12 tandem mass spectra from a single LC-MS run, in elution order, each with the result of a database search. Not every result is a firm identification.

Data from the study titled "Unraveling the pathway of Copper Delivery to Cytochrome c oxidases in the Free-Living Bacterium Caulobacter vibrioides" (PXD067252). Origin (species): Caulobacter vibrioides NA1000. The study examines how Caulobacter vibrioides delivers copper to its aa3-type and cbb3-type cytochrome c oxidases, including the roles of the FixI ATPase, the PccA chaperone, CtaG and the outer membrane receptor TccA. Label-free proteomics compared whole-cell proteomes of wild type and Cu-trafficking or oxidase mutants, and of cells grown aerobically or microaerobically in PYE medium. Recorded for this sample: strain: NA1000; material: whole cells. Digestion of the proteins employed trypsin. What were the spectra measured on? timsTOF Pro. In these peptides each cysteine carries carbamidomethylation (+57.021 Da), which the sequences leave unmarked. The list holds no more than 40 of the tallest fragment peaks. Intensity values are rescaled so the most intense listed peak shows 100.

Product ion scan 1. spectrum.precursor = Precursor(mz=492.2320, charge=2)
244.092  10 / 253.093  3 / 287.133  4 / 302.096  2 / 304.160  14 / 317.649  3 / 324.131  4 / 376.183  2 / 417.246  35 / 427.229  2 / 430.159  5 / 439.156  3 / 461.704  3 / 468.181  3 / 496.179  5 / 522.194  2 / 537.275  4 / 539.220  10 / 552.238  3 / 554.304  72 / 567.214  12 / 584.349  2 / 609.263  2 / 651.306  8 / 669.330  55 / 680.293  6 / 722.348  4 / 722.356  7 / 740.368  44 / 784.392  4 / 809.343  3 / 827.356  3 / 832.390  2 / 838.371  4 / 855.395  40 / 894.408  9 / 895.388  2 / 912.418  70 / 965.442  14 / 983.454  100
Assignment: AGDADHIER 0.99
Identified fragments:
244.092  10 <b3> / 253.093  3 <internal DH> / 287.133  4 <y2-NH3> / 302.096  2 <internal DAD> / 304.160  14 <y2> / 317.649  3 <?> / 324.131  4 <internal ADH> / 376.183  2 <?> / 417.246  35 <y3> / 427.229  2 <?> / 430.159  5 <b5> / 439.156  3 <internal DADH> / 461.704  3 <?> / 468.181  3 <?> / 496.179  5 <?> / 522.194  2 <?> / 537.275  4 <y4-NH3> / 539.220  10 <a6> / 552.238  3 <?> / 554.304  72 <y4> / 567.214  12 <b6> / 584.349  2 <?> / 609.263  2 <?> / 651.306  8 <?> / 669.330  55 <y5> / 680.293  6 <b7> / 722.348  4 <?> / 722.356  7 <y6-H2O> / 740.368  44 <y6> / 784.392  4 <?> / 809.343  3 <b8> / 827.356  3 <?> / 832.390  2 <?> / 838.371  4 <y7-NH3> / 855.395  40 <y7> / 894.408  9 <y8-H2O> / 895.388  2 <y8-NH3> / 912.418  70 <y8> / 965.442  14 <?> / 983.454  100 <parent>

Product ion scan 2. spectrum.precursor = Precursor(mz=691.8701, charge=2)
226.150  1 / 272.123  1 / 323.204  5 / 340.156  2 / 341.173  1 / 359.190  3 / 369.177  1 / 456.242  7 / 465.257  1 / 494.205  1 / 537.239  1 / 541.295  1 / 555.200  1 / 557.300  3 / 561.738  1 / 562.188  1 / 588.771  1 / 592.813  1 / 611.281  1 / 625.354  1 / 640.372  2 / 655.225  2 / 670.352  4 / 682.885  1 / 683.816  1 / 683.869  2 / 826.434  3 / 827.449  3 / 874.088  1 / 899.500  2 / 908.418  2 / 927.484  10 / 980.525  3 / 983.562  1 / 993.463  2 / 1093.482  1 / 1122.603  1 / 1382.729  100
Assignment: RAEAIVGETPPKD 0.90
Identified fragments:
226.150  1 <?> / 272.123  1 <?> / 323.204  5 <?> / 340.156  2 <b3-NH3> / 341.173  1 <y3-H2O> / 359.190  3 <y3> / 369.177  1 <?> / 456.242  7 <y4> / 465.257  1 <?> / 494.205  1 <?> / 537.239  1 <?> / 541.295  1 <?> / 555.200  1 <?> / 557.300  3 <?> / 561.738  1 <?> / 562.188  1 <?> / 588.771  1 <?> / 592.813  1 <?> / 611.281  1 <?> / 625.354  1 <b12++> / 640.372  2 <b6> / 655.225  2 <?> / 670.352  4 <?> / 682.885  1 <?> / 683.816  1 <?> / 683.869  2 <?> / 826.434  3 <b8> / 827.449  3 <?> / 874.088  1 <?> / 899.500  2 <?> / 908.418  2 <?> / 927.484  10 <b9> / 980.525  3 <?> / 983.562  1 <?> / 993.463  2 <?> / 1093.482  1 <?> / 1122.603  1 <?> / 1382.729  100 <?>

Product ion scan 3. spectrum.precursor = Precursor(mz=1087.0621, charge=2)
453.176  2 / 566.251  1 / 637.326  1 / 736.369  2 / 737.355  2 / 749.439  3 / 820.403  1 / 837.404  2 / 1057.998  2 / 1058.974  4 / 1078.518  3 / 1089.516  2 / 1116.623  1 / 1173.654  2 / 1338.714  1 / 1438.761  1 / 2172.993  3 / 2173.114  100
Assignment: HDAEIVATYGPAAQPHAVAVR 0.90
Identified fragments:
453.176  2 <b4> / 566.251  1 <b5> / 637.326  1 <?> / 736.369  2 <b7> / 737.355  2 <?> / 749.439  3 <y7> / 820.403  1 <?> / 837.404  2 <b8> / 1057.998  2 <?> / 1058.974  4 <?> / 1078.518  3 <?> / 1089.516  2 <?> / 1116.623  1 <y11> / 1173.654  2 <y12> / 1338.714  1 <?> / 1438.761  1 <?> / 2172.993  3 <?> / 2173.114  100 <parent>

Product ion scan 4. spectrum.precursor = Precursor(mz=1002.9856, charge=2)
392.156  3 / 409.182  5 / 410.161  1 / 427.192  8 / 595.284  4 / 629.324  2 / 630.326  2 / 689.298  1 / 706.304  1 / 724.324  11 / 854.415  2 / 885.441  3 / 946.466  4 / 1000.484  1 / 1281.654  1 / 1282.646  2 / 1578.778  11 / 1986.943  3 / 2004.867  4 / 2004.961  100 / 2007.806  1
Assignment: GGPSQPAEPALDGAQPDIER 0.90
Identified fragments:
392.156  3 <?> / 409.182  5 <b5-H2O> / 410.161  1 <b5-NH3> / 427.192  8 <b5> / 595.284  4 <b7> / 629.324  2 <y5> / 630.326  2 <?> / 689.298  1 <?> / 706.304  1 <b8-H2O> / 724.324  11 <b8> / 854.415  2 <?> / 885.441  3 <y8> / 946.466  4 <?> / 1000.484  1 <y9> / 1281.654  1 <y12> / 1282.646  2 <?> / 1578.778  11 <y15> / 1986.943  3 <?> / 2004.867  4 <?> / 2004.961  100 <parent> / 2007.806  1 <?>

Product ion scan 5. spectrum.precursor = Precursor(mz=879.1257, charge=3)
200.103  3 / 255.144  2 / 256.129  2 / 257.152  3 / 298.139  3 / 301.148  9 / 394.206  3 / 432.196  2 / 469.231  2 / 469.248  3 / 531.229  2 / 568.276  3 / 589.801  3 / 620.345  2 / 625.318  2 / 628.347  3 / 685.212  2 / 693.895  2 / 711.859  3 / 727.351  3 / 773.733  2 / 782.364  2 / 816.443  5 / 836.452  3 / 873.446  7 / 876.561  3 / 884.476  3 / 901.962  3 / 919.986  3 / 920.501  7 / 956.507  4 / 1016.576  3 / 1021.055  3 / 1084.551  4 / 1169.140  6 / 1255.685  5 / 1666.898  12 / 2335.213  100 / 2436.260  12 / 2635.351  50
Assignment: GAATPAEQAATPDAKPAATVPTLAGETK 0.90
Identified fragments:
200.103  3 <b3> / 255.144  2 <?> / 256.129  2 <?> / 257.152  3 <?> / 298.139  3 <internal PAE> / 301.148  9 <b4> / 394.206  3 <?> / 432.196  2 <?> / 469.231  2 <?> / 469.248  3 <?> / 531.229  2 <?> / 568.276  3 <?> / 589.801  3 <?> / 620.345  2 <?> / 625.318  2 <?> / 628.347  3 <y13++> / 685.212  2 <?> / 693.895  2 <?> / 711.859  3 <?> / 727.351  3 <?> / 773.733  2 <?> / 782.364  2 <?> / 816.443  5 <y8> / 836.452  3 <?> / 873.446  7 <parent-NH3+++> / 876.561  3 <?> / 884.476  3 <y18++> / 901.962  3 <?> / 919.986  3 <y19++> / 920.501  7 <?> / 956.507  4 <?> / 1016.576  3 <?> / 1021.055  3 <?> / 1084.551  4 <?> / 1169.140  6 <?> / 1255.685  5 <y13> / 1666.898  12 <y17> / 2335.213  100 <y24> / 2436.260  12 <y25> / 2635.351  50 <parent>

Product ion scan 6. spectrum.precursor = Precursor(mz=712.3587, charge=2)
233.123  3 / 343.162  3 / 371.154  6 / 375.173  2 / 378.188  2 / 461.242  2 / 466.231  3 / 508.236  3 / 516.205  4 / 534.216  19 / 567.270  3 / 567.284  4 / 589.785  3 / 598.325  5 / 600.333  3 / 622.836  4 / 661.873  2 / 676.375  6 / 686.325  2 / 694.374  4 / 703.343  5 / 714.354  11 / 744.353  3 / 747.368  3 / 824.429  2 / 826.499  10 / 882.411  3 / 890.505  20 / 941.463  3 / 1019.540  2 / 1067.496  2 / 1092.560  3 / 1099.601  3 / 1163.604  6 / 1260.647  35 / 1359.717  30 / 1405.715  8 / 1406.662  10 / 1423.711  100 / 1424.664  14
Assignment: YPGSEPLLTTAM[+15.9949]K 0.99
Identified fragments:
233.123  3 <?> / 343.162  3 <?> / 371.154  6 <internal PGSE> / 375.173  2 <?> / 378.188  2 <?> / 461.242  2 <?> / 466.231  3 <y4> / 508.236  3 <?> / 516.205  4 <b5-H2O> / 534.216  19 <b5> / 567.270  3 <?> / 567.284  4 <y5> / 589.785  3 <?> / 598.325  5 <?> / 600.333  3 <?> / 622.836  4 <?> / 661.873  2 <?> / 676.375  6 <?> / 686.325  2 <?> / 694.374  4 <?> / 703.343  5 <parent-H2O++> / 714.354  11 <?> / 744.353  3 <b7> / 747.368  3 <?> / 824.429  2 <?> / 826.499  10 <y8-CH4SO> / 882.411  3 <?> / 890.505  20 <y8> / 941.463  3 <?> / 1019.540  2 <y9> / 1067.496  2 <?> / 1092.560  3 <?> / 1099.601  3 <y11-CH4SO> / 1163.604  6 <y11> / 1260.647  35 <y12> / 1359.717  30 <?> / 1405.715  8 <?> / 1406.662  10 <?> / 1423.711  100 <parent> / 1424.664  14 <?>

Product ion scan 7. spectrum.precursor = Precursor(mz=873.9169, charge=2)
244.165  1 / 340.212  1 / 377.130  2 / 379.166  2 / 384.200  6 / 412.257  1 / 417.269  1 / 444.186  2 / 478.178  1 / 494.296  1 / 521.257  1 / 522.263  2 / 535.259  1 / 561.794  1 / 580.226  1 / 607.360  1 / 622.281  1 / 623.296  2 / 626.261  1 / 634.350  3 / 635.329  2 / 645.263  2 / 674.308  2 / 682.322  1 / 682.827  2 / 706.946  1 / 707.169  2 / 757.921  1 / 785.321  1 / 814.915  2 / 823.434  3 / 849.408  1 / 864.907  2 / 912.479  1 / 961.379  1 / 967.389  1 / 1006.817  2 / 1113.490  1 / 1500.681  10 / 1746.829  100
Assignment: FVHHLQDTFSCLDK 0.90
Identified fragments:
244.165  1 <?> / 340.212  1 <?> / 377.130  2 <?> / 379.166  2 <?> / 384.200  6 <b3> / 412.257  1 <?> / 417.269  1 <?> / 444.186  2 <?> / 478.178  1 <?> / 494.296  1 <?> / 521.257  1 <b4> / 522.263  2 <?> / 535.259  1 <y4> / 561.794  1 <?> / 580.226  1 <?> / 607.360  1 <?> / 622.281  1 <y5> / 623.296  2 <?> / 626.261  1 <?> / 634.350  3 <b5> / 635.329  2 <?> / 645.263  2 <?> / 674.308  2 <?> / 682.322  1 <y11++> / 682.827  2 <?> / 706.946  1 <?> / 707.169  2 <?> / 757.921  1 <?> / 785.321  1 <?> / 814.915  2 <?> / 823.434  3 <?> / 849.408  1 <?> / 864.907  2 <parent-H2O++> / 912.479  1 <?> / 961.379  1 <?> / 967.389  1 <?> / 1006.817  2 <?> / 1113.490  1 <y9> / 1500.681  10 <y12> / 1746.829  100 <parent>

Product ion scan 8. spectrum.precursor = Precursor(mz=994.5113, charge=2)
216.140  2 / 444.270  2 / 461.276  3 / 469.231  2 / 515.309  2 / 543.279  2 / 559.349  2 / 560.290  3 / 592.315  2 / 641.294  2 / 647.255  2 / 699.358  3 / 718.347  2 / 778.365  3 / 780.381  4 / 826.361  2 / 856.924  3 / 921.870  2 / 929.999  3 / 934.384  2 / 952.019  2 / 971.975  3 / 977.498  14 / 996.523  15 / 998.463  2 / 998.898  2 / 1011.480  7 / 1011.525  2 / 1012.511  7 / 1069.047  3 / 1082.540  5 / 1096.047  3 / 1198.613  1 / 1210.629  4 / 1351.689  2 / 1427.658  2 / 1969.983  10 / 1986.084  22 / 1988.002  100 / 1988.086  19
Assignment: FLVMTADKAPAAPDFTHR 0.90
Identified fragments:
216.140  2 <?> / 444.270  2 <?> / 461.276  3 <?> / 469.231  2 <?> / 515.309  2 <?> / 543.279  2 <?> / 559.349  2 <?> / 560.290  3 <y4> / 592.315  2 <b5> / 641.294  2 <?> / 647.255  2 <?> / 699.358  3 <?> / 718.347  2 <?> / 778.365  3 <?> / 780.381  4 <?> / 826.361  2 <?> / 856.924  3 <?> / 921.870  2 <?> / 929.999  3 <?> / 934.384  2 <?> / 952.019  2 <?> / 971.975  3 <?> / 977.498  14 <b9> / 996.523  15 <?> / 998.463  2 <?> / 998.898  2 <?> / 1011.480  7 <?> / 1011.525  2 <?> / 1012.511  7 <?> / 1069.047  3 <?> / 1082.540  5 <y10> / 1096.047  3 <?> / 1198.613  1 <b12-H2O> / 1210.629  4 <y11> / 1351.689  2 <?> / 1427.658  2 <?> / 1969.983  10 <?> / 1986.084  22 <?> / 1988.002  100 <parent> / 1988.086  19 <?>

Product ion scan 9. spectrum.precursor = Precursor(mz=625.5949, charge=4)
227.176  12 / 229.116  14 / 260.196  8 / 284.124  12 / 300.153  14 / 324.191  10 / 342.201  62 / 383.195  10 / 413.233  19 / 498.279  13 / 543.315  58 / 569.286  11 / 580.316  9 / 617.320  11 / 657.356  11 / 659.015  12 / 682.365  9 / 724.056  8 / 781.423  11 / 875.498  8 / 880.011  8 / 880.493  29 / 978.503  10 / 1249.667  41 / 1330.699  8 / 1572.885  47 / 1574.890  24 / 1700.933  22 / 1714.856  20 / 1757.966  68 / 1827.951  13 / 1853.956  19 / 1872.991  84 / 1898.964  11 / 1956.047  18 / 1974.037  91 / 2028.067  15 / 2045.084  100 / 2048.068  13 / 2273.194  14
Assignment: LLDLATDGQGGPRPLTLTHPDALK 0.99
Identified fragments:
227.176  12 <b2> / 229.116  14 <internal LD> / 260.196  8 <y2> / 284.124  12 <internal PDA> / 300.153  14 <internal DLA> / 324.191  10 <b3-H2O> / 342.201  62 <b3> / 383.195  10 <?> / 413.233  19 <?> / 498.279  13 <y9++> / 543.315  58 <y5> / 569.286  11 <?> / 580.316  9 <?> / 617.320  11 <?> / 657.356  11 <?> / 659.015  12 <?> / 682.365  9 <y20+++> / 724.056  8 <?> / 781.423  11 <y7> / 875.498  8 <?> / 880.011  8 <?> / 880.493  29 <?> / 978.503  10 <?> / 1249.667  41 <?> / 1330.699  8 <?> / 1572.885  47 <y15> / 1574.890  24 <?> / 1700.933  22 <y16> / 1714.856  20 <?> / 1757.966  68 <y17> / 1827.951  13 <?> / 1853.956  19 <?> / 1872.991  84 <y18> / 1898.964  11 <?> / 1956.047  18 <y19-H2O> / 1974.037  91 <y19> / 2028.067  15 <y20-NH3> / 2045.084  100 <y20> / 2048.068  13 <?> / 2273.194  14 <y22>

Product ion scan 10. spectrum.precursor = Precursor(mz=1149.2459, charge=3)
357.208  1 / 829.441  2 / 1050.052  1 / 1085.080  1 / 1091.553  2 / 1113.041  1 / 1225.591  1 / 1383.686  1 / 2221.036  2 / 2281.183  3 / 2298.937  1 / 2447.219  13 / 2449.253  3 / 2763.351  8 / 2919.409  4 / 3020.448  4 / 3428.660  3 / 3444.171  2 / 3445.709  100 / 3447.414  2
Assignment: VAAALTPDLKVDEALYGGASYDTHGTPLTDEVR 0.60; another sequence or form 0.40
Identified fragments:
357.208  1 <?> / 829.441  2 <y7> / 1050.052  1 <?> / 1085.080  1 <?> / 1091.553  2 <?> / 1113.041  1 <?> / 1225.591  1 <?> / 1383.686  1 <?> / 2221.036  2 <?> / 2281.183  3 <?> / 2298.937  1 <?> / 2447.219  13 <?> / 2449.253  3 <?> / 2763.351  8 <?> / 2919.409  4 <y27> / 3020.448  4 <y28> / 3428.660  3 <?> / 3444.171  2 <?> / 3445.709  100 <parent> / 3447.414  2 <?>

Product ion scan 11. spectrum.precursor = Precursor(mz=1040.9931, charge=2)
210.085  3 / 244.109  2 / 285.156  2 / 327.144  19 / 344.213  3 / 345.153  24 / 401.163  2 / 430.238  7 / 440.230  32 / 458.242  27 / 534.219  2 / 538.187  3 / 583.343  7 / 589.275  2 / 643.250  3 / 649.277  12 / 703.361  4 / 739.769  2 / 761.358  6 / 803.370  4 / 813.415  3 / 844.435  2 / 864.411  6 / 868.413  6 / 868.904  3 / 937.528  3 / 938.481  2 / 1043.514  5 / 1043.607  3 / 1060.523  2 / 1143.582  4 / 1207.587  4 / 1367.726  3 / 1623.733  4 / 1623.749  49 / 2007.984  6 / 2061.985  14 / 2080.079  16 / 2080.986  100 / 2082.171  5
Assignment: GWTIPFGDSASVTITDDNGK 0.90
Identified fragments:
210.085  3 <?> / 244.109  2 <b2> / 285.156  2 <?> / 327.144  19 <b3-H2O> / 344.213  3 <?> / 345.153  24 <b3> / 401.163  2 <?> / 430.238  7 <?> / 440.230  32 <b4-H2O> / 458.242  27 <b4> / 534.219  2 <?> / 538.187  3 <?> / 583.343  7 <?> / 589.275  2 <?> / 643.250  3 <?> / 649.277  12 <y6> / 703.361  4 <?> / 739.769  2 <?> / 761.358  6 <?> / 803.370  4 <y16-H2O++> / 813.415  3 <?> / 844.435  2 <?> / 864.411  6 <?> / 868.413  6 <?> / 868.904  3 <y17++> / 937.528  3 <?> / 938.481  2 <?> / 1043.514  5 <?> / 1043.607  3 <?> / 1060.523  2 <?> / 1143.582  4 <?> / 1207.587  4 <y12> / 1367.726  3 <?> / 1623.733  4 <?> / 1623.749  49 <y16> / 2007.984  6 <?> / 2061.985  14 <?> / 2080.079  16 <?> / 2080.986  100 <parent> / 2082.171  5 <?>

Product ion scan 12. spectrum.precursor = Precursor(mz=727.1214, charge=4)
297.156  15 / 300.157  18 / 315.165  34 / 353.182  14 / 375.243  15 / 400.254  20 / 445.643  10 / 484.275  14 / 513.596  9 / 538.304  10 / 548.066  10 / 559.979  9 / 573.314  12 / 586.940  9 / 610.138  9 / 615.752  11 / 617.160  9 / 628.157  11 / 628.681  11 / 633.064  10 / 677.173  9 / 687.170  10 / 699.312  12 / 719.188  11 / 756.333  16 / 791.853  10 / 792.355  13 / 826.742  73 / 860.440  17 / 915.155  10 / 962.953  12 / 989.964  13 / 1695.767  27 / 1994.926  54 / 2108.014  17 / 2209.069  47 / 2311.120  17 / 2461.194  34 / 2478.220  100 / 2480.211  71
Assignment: GLSGLPATTIADIIADHEAHFSDAQAAGR 0.90
Identified fragments:
297.156  15 <b4-H2O> / 300.157  18 <internal IAD> / 315.165  34 <b4> / 353.182  14 <?> / 375.243  15 <?> / 400.254  20 <?> / 445.643  10 <?> / 484.275  14 <internal PATTI> / 513.596  9 <?> / 538.304  10 <?> / 548.066  10 <?> / 559.979  9 <?> / 573.314  12 <y6> / 586.940  9 <?> / 610.138  9 <?> / 615.752  11 <?> / 617.160  9 <?> / 628.157  11 <?> / 628.681  11 <?> / 633.064  10 <?> / 677.173  9 <?> / 687.170  10 <?> / 699.312  12 <?> / 719.188  11 <?> / 756.333  16 <y14++> / 791.853  10 <y15++> / 792.355  13 <y15++ 13C> / 826.742  73 <y24+++> / 860.440  17 <?> / 915.155  10 <?> / 962.953  12 <?> / 989.964  13 <?> / 1695.767  27 <y16> / 1994.926  54 <y19> / 2108.014  17 <y20> / 2209.069  47 <y21> / 2311.120  17 <?> / 2461.194  34 <y24-NH3> / 2478.220  100 <y24> / 2480.211  71 <?>